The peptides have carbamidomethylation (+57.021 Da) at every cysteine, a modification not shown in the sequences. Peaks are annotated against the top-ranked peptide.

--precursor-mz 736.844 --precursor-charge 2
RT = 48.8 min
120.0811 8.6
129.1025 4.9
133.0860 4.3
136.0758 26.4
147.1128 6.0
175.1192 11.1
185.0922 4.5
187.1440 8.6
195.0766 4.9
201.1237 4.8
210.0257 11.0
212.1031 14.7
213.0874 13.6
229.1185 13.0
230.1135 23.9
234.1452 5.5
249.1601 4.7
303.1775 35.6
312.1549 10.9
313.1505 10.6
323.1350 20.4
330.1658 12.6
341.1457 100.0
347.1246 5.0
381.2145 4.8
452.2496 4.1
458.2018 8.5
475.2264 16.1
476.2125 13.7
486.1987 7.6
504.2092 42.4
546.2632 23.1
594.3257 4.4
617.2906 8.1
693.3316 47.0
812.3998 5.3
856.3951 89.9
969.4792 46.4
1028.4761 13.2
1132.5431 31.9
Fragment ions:
y1 175.1192
y3 303.1775
y5 475.2264
y6 546.2632
y7 693.3316
y8 856.3951
y9 969.4792
y10 1132.5431
b2 213.0874
b3 341.1457
b4 504.2092
b5 617.2906
y5-NH3 458.2018
b2-H2O 195.0766
b3-H2O 323.1350
b4-H2O 486.1987
a2 185.0922
a3 313.1505
a4 476.2125
immonium F 120.0811
immonium Y 136.0758
Interpretation: [Delta:H(2)C(2)]-EGQYLYFAGDGAR (fairly confident)
Backbone bonds with an ion: 9 of 12 | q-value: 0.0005 | Source protein: Acetyl-coenzyme A synthetase (acsA, Q55404) | Location: 501-513

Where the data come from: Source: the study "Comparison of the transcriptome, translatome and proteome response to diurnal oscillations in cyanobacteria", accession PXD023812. The sample under study is from Synechocystis sp. PCC 6803 substr. GT-I. Recorded for this sample: strain: PCC 6803 substrain GT-I; material: cells; medium: BG-11; setting: turbidostat photobioreactor, artificial day-night light regime, 7% CO2. The proteins underwent trypsin digestion. Mass spectrometer Q Exactive HF, fragmentation HCD.